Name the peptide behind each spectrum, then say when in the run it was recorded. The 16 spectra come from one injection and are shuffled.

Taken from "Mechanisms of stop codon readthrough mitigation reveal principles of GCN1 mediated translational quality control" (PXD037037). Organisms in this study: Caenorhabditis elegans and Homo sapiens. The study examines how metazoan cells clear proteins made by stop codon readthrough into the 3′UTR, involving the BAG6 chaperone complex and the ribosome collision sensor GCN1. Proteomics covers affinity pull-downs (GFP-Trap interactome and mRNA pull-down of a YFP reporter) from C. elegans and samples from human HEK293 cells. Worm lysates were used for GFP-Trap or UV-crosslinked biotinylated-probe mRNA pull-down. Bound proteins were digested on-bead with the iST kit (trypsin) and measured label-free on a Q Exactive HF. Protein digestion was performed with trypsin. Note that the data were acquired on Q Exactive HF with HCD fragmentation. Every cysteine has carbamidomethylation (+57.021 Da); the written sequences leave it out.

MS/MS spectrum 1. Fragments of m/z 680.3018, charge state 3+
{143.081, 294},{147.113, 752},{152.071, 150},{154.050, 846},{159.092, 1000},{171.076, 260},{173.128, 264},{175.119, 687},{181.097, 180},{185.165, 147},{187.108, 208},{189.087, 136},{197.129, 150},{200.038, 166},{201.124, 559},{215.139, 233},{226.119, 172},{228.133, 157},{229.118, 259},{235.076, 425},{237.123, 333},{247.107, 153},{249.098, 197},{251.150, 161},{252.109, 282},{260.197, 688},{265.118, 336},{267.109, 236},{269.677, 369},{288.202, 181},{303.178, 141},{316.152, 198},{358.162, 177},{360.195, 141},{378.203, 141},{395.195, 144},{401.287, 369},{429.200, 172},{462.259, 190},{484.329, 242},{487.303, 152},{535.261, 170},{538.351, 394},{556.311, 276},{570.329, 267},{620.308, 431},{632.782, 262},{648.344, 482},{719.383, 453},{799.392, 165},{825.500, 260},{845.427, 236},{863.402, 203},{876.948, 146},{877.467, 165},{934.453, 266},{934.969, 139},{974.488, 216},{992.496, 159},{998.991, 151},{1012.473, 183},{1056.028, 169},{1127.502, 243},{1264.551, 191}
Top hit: SM[+15.9949]TYLYHDSNYWSDIK
P(correct): 0.99
What each peak is: 159.092 = W immonium, 147.113 = y1, 260.197 = y2, 648.344 = y5, 235.076 = b2, 632.782 = y10²⁺, 171.076 = b2-CH4SO, 1127.502 = y9, 316.152 = int. SDI, 1264.551 = y10, 462.259 = y4, 1012.473 = y8, 360.195 = int. TYL-H2O, 378.203 = int. TYL
RT (min): 100.2

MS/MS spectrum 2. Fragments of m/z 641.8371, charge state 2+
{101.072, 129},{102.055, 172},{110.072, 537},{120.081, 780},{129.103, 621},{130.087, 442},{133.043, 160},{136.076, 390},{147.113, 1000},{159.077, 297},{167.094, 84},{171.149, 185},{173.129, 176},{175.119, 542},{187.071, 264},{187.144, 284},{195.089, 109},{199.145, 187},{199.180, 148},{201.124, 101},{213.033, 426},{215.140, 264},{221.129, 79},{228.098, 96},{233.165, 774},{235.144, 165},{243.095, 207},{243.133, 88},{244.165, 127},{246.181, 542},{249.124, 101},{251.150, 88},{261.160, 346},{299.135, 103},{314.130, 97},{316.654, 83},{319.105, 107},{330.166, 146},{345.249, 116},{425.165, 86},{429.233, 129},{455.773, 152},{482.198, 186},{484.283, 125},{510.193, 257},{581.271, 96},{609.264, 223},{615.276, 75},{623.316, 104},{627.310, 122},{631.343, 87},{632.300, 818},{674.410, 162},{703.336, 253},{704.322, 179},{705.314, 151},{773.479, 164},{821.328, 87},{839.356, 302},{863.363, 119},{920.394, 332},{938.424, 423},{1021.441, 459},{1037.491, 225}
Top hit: DAEGHVTEVVVK
P(correct): 0.99
What each peak is: 147.113 = y1, 129.103 = y1-H2O, 246.181 = y2, 110.072 = H immonium, 130.087 = y1-NH3, 938.424 = b9, 839.356 = b8, 159.077 = a2, 187.071 = b2, 510.193 = b5, 1037.491 = b10, 609.264 = b6, 482.198 = a5, 102.055 = E immonium, 773.479 = y7, 674.410 = y6, 455.773 = y8²⁺, 330.166 = int. VTE, 429.233 = int. VTEV, 484.283 = y9²⁺, 345.249 = y3, 581.271 = a6
Probably co-isolated: IFTGCAPGSTDR, charge 2, m/z 641.30; its peaks: 175.119 = y1, 261.160 = b2, 632.300 = y6, 703.336 = y7, 920.394 = y9, 1021.441 = y10
RT (min): 49.2

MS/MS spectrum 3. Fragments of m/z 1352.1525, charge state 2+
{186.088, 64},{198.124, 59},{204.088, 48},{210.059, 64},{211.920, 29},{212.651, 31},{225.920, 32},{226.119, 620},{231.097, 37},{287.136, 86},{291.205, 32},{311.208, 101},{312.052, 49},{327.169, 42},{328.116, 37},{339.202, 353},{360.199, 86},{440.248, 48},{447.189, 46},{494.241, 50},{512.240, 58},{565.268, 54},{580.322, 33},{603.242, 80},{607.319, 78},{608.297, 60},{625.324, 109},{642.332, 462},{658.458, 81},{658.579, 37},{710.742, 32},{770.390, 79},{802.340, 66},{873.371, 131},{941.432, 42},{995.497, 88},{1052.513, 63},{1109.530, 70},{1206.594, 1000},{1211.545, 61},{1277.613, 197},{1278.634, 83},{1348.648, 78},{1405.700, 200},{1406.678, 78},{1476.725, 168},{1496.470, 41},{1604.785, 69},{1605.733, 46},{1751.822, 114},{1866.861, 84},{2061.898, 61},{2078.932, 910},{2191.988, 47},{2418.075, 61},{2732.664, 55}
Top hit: NATPQIPDDFQAGAAPGGPQQPGQGQR
P(correct): 0.99
What each peak is: 1206.594 = y12, 2078.932 = y21, 226.119 = int. PQ, 642.332 = y6, 339.202 = int. PQI, 1405.700 = y15, 1277.613 = y13, 1476.725 = y16, 625.324 = b6, 995.497 = y9, 360.199 = y3, 287.136 = b3, 1866.861 = y19, 603.242 = int. PDDFQ, 770.390 = y7, 607.319 = b6-H2O, 1348.648 = y14, 1109.530 = y11, 1604.785 = y17, 186.088 = b2, 1052.513 = y10, 2061.898 = y21-NH3, 608.297 = b6-NH3, 198.124 = int. PQ-CO, 512.240 = b5, 565.268 = int. PGGPQQ, 494.241 = b5-H2O, 440.248 = int. TPQI
RT (min): 100.4

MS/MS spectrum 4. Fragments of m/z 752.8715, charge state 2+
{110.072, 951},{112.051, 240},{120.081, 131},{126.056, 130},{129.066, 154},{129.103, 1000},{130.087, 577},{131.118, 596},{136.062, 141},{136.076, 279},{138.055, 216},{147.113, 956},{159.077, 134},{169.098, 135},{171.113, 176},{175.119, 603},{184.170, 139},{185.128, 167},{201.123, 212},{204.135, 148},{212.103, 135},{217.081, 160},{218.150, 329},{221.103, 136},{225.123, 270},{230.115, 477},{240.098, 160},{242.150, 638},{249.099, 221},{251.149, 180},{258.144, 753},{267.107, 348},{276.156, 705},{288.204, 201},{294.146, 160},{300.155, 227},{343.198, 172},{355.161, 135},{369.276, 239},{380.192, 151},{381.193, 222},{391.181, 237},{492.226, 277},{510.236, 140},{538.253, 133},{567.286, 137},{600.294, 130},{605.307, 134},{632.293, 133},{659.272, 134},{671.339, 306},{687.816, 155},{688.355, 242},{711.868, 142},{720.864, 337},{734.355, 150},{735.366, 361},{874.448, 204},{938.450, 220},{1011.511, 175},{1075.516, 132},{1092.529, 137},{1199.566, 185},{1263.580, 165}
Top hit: LQTSHSVM[+15.9949]LTDEK
P(correct): 0.99
What each peak is: 129.103 = y1-H2O, 147.113 = y1, 110.072 = H immonium, 258.144 = y2-H2O, 276.156 = y2, 242.150 = b2, 130.087 = y1-NH3, 230.115 = int. QT, 735.366 = b7-H2O, 720.864 = prec-CH4SO²⁺, 492.226 = y4, 225.123 = b2-NH3, 391.181 = y3, 938.450 = y8, 874.448 = y8-CH4SO, 1011.511 = y9-CH4SO, 343.198 = b3, 1263.580 = y11, 217.081 = int. TD, 687.816 = y12-NH3²⁺, 567.286 = b5, 212.103 = int. QT-H2O, 605.307 = y5, 538.253 = y9²⁺, 632.293 = y11²⁺, 1075.516 = y9, 600.294 = y11-CH4SO²⁺
RT (min): 40.3

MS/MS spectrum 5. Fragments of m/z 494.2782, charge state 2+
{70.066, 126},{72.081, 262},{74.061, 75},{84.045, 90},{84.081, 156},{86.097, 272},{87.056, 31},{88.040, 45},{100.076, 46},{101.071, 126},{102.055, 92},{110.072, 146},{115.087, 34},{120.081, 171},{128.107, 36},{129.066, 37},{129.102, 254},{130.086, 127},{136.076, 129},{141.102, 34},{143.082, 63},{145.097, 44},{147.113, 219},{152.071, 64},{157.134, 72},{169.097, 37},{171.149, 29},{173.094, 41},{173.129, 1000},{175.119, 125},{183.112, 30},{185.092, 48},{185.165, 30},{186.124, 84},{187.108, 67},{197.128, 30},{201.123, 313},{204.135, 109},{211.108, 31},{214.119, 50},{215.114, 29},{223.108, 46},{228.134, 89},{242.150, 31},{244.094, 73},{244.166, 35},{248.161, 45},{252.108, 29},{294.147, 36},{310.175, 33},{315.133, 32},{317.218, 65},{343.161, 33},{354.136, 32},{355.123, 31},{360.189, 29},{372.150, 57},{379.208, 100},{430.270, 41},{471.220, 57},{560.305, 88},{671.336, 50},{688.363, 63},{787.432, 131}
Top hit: TVVQDQIGK
P(correct): 0.99
What each peak is: 173.129 = a2, 201.123 = b2, 86.097 = L/I immonium, 72.081 = V immonium, 129.102 = y1-H2O, 147.113 = y1, 84.081 = K-NH3 immonium, 787.432 = y7, 130.086 = y1-NH3, 101.071 = Q immonium, 204.135 = y2, 84.045 = Q-NH3 immonium, 228.134 = int. VQ, 560.305 = y5, 186.124 = y2-H2O, 74.061 = a1, 244.094 = int. QD, 187.108 = y2-NH3, 317.218 = y3, 688.363 = y6, 471.220 = int. VQDQ, 372.150 = int. QDQ, 671.336 = b6, 88.040 = D immonium, 343.161 = int. VQD, 242.150 = int. QI, 183.112 = b2-H2O
RT (min): 37.2

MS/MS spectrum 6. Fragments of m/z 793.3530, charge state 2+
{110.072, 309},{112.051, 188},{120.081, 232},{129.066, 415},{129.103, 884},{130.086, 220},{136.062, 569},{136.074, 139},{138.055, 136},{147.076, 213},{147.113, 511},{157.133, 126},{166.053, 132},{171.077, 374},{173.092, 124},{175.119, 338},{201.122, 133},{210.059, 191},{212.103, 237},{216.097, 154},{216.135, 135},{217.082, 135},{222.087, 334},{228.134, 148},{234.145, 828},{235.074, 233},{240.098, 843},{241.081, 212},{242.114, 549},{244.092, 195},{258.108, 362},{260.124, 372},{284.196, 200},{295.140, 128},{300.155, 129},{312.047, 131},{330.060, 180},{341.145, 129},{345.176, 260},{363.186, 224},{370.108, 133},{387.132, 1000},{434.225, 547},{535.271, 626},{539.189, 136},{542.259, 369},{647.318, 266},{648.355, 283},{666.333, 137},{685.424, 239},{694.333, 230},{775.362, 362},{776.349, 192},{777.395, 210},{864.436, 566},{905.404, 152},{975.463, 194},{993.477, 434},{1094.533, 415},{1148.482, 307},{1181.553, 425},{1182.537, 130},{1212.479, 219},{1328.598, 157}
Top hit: EQM[+15.9949]STESELTAESK
P(correct): 0.99
What each peak is: 387.132 = b3-H2O, 129.103 = y1-H2O, 240.098 = b2-H2O, 234.145 = y2, 535.271 = y5, 864.436 = y8, 434.225 = y4, 147.113 = y1, 993.477 = y9, 1181.553 = y11, 258.108 = b2, 648.355 = y6, 345.176 = y3-H2O, 235.074 = int. M[+15.9949]S, 363.186 = y3, 130.086 = y1-NH3, 241.081 = b2-NH3, 777.395 = y7, 975.463 = y9-H2O, 1328.598 = y12, 217.082 = int. ES, 216.135 = y2-H2O, 341.145 = b3-CH4SO, 173.092 = int. TA
RT (min): 37.8

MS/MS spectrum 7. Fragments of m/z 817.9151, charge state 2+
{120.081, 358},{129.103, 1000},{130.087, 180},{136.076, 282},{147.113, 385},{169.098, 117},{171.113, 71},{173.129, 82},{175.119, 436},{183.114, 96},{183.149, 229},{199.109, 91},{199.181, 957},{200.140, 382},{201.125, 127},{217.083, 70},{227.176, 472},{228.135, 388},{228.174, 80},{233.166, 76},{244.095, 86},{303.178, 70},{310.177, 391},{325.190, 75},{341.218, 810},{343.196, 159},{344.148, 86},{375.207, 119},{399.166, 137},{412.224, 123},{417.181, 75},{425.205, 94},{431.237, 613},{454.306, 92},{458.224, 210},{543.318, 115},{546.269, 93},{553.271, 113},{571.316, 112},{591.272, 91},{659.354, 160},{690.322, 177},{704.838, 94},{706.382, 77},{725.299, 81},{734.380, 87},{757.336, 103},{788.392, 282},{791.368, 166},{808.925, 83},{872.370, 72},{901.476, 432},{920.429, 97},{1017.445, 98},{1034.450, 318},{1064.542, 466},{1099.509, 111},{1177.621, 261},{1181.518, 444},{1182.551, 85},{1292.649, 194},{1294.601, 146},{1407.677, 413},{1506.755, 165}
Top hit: LINLFNETHQDYK
P(correct): 0.99
What each peak is: 129.103 = y1-H2O, 199.181 = a2, 341.218 = b3, 227.176 = b2, 1064.542 = b9-H2O, 1181.518 = y9, 310.177 = y2, 228.135 = int. IN, 147.113 = y1, 200.140 = int. IN-CO, 120.081 = F immonium, 1034.450 = y8, 136.076 = Y immonium, 130.087 = y1-NH3, 690.322 = y5, 791.368 = y6, 1294.601 = y10, 553.271 = y4, 1017.445 = y8-NH3, 920.429 = y7, 425.205 = y3, 704.838 = y11²⁺, 454.306 = b4, 591.272 = y9²⁺, 244.095 = int. NE
RT (min): 100.5

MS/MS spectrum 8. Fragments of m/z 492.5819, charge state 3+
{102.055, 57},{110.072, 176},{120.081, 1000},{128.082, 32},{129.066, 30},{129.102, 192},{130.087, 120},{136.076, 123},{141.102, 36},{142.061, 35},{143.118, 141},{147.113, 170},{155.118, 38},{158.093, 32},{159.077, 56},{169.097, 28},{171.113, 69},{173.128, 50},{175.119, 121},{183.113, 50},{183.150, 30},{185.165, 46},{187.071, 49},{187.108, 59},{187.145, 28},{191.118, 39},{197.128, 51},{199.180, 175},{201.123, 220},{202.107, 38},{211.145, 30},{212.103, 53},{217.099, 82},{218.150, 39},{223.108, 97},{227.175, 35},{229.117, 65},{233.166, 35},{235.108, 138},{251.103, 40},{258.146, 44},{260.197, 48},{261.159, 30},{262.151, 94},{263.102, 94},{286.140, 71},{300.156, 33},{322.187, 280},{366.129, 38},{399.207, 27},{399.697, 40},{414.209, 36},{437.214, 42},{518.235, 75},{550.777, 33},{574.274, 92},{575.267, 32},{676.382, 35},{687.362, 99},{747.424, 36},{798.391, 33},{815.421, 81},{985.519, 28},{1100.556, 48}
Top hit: FDIDGLQLHDFR
P(correct): 0.99
What each peak is: 120.081 = F immonium, 322.187 = y2, 201.123 = int. DI-CO, 110.072 = H immonium, 143.118 = int. GL-CO, 235.108 = a2, 175.119 = y1, 687.362 = y5, 263.102 = b2, 574.274 = y4, 815.421 = y6, 286.140 = int. IDG, 171.113 = int. GL, 229.117 = int. DI, 1100.556 = y9, 437.214 = y3, 399.697 = y6-NH3²⁺, 550.777 = y9²⁺, 798.391 = y6-NH3, 158.093 = y1-NH3, 985.519 = y8, 399.207 = y6-H2O²⁺
RT (min): 132.2

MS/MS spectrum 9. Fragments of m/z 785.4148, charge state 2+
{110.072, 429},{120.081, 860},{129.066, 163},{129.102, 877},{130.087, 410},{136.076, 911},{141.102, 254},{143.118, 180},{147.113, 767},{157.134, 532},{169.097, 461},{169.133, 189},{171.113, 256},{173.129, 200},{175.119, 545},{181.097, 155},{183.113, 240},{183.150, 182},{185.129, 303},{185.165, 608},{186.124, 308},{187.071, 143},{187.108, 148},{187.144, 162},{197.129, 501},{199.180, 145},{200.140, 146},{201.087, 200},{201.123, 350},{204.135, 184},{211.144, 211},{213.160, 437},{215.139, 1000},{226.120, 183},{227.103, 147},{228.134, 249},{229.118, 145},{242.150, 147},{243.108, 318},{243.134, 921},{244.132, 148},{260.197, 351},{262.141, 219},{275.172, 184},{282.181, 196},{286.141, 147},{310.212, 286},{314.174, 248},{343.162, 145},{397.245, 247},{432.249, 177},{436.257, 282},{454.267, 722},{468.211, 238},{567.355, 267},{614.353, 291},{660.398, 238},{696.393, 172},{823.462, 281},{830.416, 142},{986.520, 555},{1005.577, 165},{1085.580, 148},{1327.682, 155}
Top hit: LEAGNVYYSALEIK
P(correct): 0.99
What each peak is: 215.139 = a2, 243.134 = b2, 136.076 = Y immonium, 129.102 = y1-H2O, 147.113 = y1, 986.520 = y8, 130.087 = y1-NH3, 260.197 = y2, 243.108 = int. AGN, 823.462 = y7, 314.174 = b3, 468.211 = b5-NH3, 660.398 = y6, 1327.682 = y12, 1085.580 = y9
RT (min): 123.6

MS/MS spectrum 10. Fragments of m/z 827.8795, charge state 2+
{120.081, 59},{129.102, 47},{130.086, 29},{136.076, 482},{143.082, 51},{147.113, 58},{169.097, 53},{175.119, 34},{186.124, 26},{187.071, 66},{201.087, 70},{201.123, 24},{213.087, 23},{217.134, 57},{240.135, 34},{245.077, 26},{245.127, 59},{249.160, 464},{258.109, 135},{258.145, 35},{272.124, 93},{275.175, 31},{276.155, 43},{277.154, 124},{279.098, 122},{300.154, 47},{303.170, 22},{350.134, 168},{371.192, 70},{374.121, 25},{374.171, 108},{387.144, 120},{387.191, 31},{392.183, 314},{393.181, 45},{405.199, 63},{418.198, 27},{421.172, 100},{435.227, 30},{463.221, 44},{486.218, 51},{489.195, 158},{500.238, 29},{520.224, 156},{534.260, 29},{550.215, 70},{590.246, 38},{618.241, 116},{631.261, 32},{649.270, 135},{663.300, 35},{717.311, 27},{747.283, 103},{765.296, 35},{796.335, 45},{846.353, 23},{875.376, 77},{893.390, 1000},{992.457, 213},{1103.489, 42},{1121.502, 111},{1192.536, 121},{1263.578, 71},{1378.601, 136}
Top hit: IYDAAEVPFEDEEK
P(correct): 0.99
What each peak is: 893.390 = y7, 136.076 = Y immonium, 249.160 = a2, 392.183 = b3, 992.457 = y8, 350.134 = int. YDA, 489.195 = int. PFED, 520.224 = y4, 1378.601 = y12, 649.270 = y5, 258.109 = int. DAA, 277.154 = b2, 279.098 = int. YD, 1192.536 = y10, 618.241 = int. PFEDE, 1121.502 = y9, 374.171 = b3-H2O, 747.283 = int. PFEDEE, 421.172 = int. YDAA, 272.124 = int. AAE, 875.376 = y7-H2O, 1263.578 = y11, 371.192 = int. AAEV, 201.087 = int. AE, 187.071 = int. DA, 405.199 = y3, 120.081 = F immonium, 245.127 = int. PF, 147.113 = y1, 217.134 = int. PF-CO, 143.082 = int. AA, 129.102 = y1-H2O, 300.154 = int. AEV, 796.335 = y6, 463.221 = b4, 276.155 = y2, 1103.489 = y9-H2O, 258.145 = y2-H2O, 663.300 = b6, 631.261 = y5-H2O, 387.191 = y3-H2O, 435.227 = a4, 130.086 = y1-NH3, 534.260 = b5, 245.077 = int. ED, 374.121 = int. EDE
RT (min): 100.9

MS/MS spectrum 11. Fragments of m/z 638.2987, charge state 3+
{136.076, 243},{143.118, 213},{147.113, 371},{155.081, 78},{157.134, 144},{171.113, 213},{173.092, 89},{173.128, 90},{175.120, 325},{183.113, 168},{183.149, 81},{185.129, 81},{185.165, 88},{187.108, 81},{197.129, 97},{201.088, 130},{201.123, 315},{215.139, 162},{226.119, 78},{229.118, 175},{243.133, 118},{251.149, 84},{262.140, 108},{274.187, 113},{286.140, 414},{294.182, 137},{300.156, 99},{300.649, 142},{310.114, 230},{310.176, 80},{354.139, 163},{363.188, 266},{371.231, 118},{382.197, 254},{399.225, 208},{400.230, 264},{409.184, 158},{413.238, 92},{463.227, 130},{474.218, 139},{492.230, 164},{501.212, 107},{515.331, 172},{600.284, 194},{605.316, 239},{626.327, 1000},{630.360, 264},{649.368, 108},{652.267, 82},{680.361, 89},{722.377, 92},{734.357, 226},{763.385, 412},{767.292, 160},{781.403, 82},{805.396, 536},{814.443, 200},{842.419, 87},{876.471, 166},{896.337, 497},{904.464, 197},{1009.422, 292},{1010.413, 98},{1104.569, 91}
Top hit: GDHVNEDELVAEIETDK
P(correct): 0.99
What each peak is: 805.396 = y7, 896.337 = b8, 147.113 = y1, 1009.422 = b9, 363.188 = y3, 605.316 = y5, 310.114 = b3, 734.357 = y6, 904.464 = y8, 492.230 = y4, 767.292 = b7, 409.184 = b4, 474.218 = y4-H2O, 262.140 = y2, 300.156 = int. VAE, 413.238 = int. ELVA, 173.092 = y3-H2O²⁺, 652.267 = b6
RT (min): 103.2

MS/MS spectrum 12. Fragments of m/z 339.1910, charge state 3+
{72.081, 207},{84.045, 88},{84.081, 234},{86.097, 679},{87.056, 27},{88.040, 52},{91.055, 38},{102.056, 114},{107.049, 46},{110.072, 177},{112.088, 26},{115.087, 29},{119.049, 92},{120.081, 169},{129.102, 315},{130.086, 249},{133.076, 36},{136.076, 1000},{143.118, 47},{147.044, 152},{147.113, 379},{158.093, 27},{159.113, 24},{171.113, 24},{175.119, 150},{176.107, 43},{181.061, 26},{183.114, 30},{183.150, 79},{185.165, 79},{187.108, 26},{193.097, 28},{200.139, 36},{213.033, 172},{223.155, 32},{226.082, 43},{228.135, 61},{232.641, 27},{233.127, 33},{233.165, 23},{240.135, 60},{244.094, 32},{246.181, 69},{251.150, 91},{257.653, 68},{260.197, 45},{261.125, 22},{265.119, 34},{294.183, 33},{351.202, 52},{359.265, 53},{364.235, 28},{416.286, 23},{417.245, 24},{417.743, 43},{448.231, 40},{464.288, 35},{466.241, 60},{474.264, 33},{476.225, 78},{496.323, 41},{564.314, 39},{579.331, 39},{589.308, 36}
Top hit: YENLHLVK
P(correct): 0.95
What each peak is: 136.076 = Y immonium, 86.097 = L/I immonium, 147.113 = y1, 129.102 = y1-H2O, 130.086 = y1-NH3, 84.081 = K-NH3 immonium, 72.081 = V immonium, 110.072 = H immonium, 102.056 = E immonium, 251.150 = int. LH, 84.045 = E-H2O immonium, 246.181 = y2, 228.135 = int. NL, 359.265 = y3, 226.082 = int. EN-H2O, 417.743 = y7-H2O²⁺, 496.323 = y4, 200.139 = int. NL-CO, 265.119 = a2, 223.155 = int. LH-CO, 244.094 = int. EN, 364.235 = int. LHL, 87.056 = N immonium
RT (min): 48.4

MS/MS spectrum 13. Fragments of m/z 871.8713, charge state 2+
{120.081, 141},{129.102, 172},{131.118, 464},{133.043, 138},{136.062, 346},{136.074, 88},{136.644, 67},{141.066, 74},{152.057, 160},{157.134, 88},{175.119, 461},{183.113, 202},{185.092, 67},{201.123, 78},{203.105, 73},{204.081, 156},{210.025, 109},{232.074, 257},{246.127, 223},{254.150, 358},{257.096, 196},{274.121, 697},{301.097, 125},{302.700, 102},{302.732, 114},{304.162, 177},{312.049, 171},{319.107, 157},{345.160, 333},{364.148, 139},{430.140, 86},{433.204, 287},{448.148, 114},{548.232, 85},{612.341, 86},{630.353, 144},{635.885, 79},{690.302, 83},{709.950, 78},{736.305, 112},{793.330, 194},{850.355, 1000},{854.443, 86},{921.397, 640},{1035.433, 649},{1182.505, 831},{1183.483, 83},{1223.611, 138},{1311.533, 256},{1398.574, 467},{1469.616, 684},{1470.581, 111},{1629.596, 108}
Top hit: ICASEFNAGGSTDEER
P(correct): 0.99
What each peak is: 850.355 = y8, 1182.505 = y11, 274.121 = b2, 1469.616 = y14, 1035.433 = y10, 921.397 = y9, 1398.574 = y13, 175.119 = y1, 345.160 = b3, 433.204 = y3, 232.074 = int. CA, 246.127 = a2, 793.330 = y7, 304.162 = y2, 319.107 = int. CAS, 204.081 = int. CA-CO, 120.081 = F immonium, 364.148 = int. SEF, 133.043 = C(cam) immonium, 301.097 = int. CAS-H2O, 448.148 = int. CASE, 736.305 = y6, 548.232 = y4
RT (min): 60.3

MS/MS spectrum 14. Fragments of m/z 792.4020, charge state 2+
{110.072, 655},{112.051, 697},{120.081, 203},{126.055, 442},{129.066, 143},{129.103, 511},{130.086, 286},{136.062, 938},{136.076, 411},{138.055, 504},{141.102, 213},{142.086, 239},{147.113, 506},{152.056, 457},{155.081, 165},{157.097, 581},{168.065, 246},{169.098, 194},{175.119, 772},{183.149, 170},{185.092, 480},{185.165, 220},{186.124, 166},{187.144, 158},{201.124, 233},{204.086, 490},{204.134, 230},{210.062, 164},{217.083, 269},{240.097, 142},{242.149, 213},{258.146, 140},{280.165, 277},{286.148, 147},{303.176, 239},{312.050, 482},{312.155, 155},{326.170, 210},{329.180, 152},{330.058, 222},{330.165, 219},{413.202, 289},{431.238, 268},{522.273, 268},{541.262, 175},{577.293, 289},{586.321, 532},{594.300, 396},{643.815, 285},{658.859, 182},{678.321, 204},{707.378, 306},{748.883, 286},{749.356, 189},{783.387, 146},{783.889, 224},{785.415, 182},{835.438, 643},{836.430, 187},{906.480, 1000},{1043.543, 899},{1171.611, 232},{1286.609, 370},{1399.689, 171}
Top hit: SPLDQHAQLYQQR
P(correct): 0.99
What each peak is: 906.480 = y7, 1043.543 = y8, 175.119 = y1, 110.072 = H immonium, 835.438 = y6, 157.097 = a2, 185.092 = b2, 136.076 = Y immonium, 594.300 = y4, 1286.609 = y10, 707.378 = y5, 413.202 = b4, 577.293 = b10²⁺, 748.883 = y12²⁺, 643.815 = y10²⁺, 280.165 = b3-H2O, 522.273 = y8²⁺, 431.238 = y3, 303.176 = y2, 1171.611 = y9, 783.889 = prec-NH3²⁺, 242.149 = int. QL, 326.170 = int. PLD, 678.321 = b6, 749.356 = b7, 541.262 = b5, 1399.689 = y11, 286.148 = y2-NH3, 783.387 = prec-H2O²⁺
RT (min): 57.9

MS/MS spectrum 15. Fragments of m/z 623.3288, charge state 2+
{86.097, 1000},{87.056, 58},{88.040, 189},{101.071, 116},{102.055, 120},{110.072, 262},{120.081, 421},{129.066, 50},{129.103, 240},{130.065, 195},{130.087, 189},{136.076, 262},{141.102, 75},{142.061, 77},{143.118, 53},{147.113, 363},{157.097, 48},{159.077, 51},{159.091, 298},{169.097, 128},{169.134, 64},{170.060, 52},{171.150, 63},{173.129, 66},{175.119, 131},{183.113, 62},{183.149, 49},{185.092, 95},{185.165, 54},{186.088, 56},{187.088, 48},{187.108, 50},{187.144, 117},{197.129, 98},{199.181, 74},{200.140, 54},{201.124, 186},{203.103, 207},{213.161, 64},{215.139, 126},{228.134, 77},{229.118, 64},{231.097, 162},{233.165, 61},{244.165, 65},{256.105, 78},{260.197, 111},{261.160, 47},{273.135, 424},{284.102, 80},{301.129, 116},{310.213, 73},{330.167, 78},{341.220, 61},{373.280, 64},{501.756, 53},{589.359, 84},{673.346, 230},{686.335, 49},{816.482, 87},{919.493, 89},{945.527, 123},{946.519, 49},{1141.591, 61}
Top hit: NWENLSELIK
P(correct): 0.98
What each peak is: 86.097 = L/I immonium, 273.135 = a2, 147.113 = y1, 159.091 = W immonium, 129.103 = y1-H2O, 130.087 = y1-NH3, 945.527 = y8, 102.055 = E immonium, 301.129 = b2, 260.197 = y2, 816.482 = y7, 589.359 = y5, 284.102 = b2-NH3, 330.167 = int. LSE, 373.280 = y3, 87.056 = a1
RT (min): 136.6

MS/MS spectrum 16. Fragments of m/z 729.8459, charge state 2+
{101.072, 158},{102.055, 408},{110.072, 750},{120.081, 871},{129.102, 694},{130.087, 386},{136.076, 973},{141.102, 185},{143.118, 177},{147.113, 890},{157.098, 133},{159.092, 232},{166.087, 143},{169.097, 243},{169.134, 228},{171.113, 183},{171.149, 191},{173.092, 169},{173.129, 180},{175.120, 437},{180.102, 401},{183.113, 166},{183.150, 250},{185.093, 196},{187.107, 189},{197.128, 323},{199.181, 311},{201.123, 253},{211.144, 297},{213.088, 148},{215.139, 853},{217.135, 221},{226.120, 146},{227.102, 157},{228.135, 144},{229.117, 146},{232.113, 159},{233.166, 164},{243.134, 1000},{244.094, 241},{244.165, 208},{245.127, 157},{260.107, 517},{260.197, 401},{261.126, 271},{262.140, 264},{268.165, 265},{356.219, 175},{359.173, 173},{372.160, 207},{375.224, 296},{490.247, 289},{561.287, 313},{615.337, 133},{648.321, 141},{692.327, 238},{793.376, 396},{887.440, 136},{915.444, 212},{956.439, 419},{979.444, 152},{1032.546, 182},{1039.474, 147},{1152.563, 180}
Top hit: IELM[+15.9949]YTMADLDK
P(correct): 0.99
What each peak is: 243.134 = b2, 136.076 = Y immonium, 147.113 = y1, 215.139 = a2, 129.102 = y1-H2O, 956.439 = y8, 102.055 = E immonium, 793.376 = y7, 130.087 = y1-NH3, 561.287 = y5, 375.224 = y3, 490.247 = y4, 262.140 = y2, 692.327 = y6, 1152.563 = y10-CH4SO, 356.219 = b3, 1039.474 = y9-CH4SO
RT (min): 120.4